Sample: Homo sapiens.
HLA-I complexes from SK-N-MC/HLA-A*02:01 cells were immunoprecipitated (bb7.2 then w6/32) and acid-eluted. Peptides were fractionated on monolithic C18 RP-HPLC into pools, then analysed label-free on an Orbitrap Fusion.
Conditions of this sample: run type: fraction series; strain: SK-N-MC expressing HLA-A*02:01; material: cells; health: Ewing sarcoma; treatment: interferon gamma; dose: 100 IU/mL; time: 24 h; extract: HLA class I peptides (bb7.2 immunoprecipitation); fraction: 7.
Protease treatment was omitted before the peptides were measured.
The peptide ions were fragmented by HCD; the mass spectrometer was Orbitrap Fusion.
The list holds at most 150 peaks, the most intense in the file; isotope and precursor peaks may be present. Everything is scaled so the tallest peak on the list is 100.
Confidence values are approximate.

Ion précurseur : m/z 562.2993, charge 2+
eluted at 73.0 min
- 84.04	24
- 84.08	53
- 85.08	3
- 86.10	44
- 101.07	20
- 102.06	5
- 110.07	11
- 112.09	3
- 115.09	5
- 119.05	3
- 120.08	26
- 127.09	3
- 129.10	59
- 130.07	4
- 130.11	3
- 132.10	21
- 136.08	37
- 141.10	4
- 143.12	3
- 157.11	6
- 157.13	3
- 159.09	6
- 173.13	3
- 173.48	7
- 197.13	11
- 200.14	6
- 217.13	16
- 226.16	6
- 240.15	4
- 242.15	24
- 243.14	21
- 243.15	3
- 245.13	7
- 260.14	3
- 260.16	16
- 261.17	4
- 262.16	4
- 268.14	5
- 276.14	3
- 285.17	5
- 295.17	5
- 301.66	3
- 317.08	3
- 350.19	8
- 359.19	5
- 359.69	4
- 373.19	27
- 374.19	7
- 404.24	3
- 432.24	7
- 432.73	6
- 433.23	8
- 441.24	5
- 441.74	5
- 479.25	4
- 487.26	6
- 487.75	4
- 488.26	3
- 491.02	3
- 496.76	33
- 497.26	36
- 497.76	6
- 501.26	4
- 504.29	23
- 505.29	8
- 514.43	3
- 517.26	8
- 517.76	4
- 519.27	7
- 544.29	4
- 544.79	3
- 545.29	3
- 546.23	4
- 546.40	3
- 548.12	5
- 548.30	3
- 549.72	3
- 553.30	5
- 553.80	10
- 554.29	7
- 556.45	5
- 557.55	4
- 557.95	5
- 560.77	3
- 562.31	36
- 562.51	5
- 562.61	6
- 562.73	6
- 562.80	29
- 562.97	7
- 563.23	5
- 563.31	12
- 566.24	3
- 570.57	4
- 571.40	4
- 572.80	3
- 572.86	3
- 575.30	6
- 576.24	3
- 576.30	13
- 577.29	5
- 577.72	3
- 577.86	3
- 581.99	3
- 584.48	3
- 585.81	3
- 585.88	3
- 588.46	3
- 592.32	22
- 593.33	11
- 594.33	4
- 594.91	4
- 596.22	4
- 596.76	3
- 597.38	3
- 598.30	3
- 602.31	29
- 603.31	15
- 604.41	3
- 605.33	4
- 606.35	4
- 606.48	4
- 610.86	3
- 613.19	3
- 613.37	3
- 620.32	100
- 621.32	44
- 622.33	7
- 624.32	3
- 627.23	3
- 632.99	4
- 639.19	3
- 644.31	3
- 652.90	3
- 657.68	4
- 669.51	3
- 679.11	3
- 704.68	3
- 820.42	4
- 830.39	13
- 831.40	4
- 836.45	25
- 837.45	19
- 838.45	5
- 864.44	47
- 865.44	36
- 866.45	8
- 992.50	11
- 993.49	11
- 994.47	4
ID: RQFSTPFQL [0.99]
Modifications: none; Share of listed intensity explained: 59%; Bond coverage: 7 of 8; Source protein: Pogo transposable element with ZNF domain (POGZ, Q7Z3K3); Protein positions: 537-545; Organism: Homo sapiens; Observed mass: 1122.584 Da; Order taken from the database: R1-Q2
Matched peaks:
y1: 132.10
y2: 260.16
y4: 504.29
y5: 605.33
b2: 285.17
b3: 432.24
b4: 519.27
b5: 620.32
b6²⁺: 359.19
b7: 864.44
b7²⁺: 432.73
b8: 992.50
b8²⁺: 496.76
y2-H2O: 242.15
y2-NH3: 243.14
y4-NH3: 487.26
b2-NH3: 268.14
b4-H2O: 501.26
b5-H2O: 602.31
b5-H2O²⁺: 301.66
b6-H2O²⁺: 350.19
b8-H2O²⁺: 487.75
a3: 404.24
a5: 592.32
a7: 836.45
precursor-H2O²⁺: 553.30
precursor²⁺: 562.31
int PF-CO: 217.13
int PF: 245.13
int QF: 276.14
int PFQ: 373.19
immonium Q-NH3: 84.04
immonium L/I: 86.10
immonium Q: 101.07
immonium R-NH3: 112.09
immonium F: 120.08
y2-H2O M+1: 243.15
y2 M+1: 261.17
b6²⁺ M+1: 359.69
int PFQ M+1: 374.19
b8²⁺ M+1: 497.26
b8²⁺ M+2: 497.76
y4 M+1: 505.29
a5 M+1: 593.33
a5 M+2: 594.33
b5-H2O M+1: 603.31
b5 M+1: 621.32
b5 M+2: 622.33
a7 M+1: 837.45
a7 M+2: 838.45
b7 M+1: 865.44
b7 M+2: 866.45